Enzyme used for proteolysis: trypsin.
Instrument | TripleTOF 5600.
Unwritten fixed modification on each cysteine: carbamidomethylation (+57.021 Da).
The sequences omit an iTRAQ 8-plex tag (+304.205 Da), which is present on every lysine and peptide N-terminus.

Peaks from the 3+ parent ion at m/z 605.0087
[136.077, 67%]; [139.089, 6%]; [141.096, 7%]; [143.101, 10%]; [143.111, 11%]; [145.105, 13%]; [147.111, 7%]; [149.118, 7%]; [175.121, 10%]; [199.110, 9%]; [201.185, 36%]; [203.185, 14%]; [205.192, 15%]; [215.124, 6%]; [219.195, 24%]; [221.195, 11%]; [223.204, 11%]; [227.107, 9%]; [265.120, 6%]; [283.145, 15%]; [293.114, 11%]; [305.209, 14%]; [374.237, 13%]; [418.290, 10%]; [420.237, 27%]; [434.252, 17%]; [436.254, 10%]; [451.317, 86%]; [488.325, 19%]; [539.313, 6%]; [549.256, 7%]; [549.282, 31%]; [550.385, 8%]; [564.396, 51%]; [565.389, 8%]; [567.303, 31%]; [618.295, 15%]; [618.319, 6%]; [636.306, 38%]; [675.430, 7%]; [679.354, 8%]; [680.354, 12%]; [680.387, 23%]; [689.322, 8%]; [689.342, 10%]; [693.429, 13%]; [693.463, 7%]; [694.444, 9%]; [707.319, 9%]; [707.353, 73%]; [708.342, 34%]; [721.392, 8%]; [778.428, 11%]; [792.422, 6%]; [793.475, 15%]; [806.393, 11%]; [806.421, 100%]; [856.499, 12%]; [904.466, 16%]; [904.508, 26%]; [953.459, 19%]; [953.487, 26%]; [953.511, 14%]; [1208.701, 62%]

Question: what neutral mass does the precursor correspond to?
The neutral mass is 1812.004 Da, from (m/z − 1.00728) × 3.

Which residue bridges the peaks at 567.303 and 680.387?
The peaks are 113.084 apart, matching leucine or isoleucine (L/I) with residue mass 113.084.

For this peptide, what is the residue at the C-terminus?
Lysine, written K.

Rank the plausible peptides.
  DFILPEEDVK (prob. 99%)

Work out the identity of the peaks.
cleaved tag at 305.209; b1 at 420.237; y1 at 451.317; a2 at 539.313; y2 at 550.385; b2 at 567.303; b3 at 680.387; b4 at 793.475

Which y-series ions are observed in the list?
y1 and y2.

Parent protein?
Glucosylceramidase (GBA, A0ABI7WYW2), residues 136 to 145.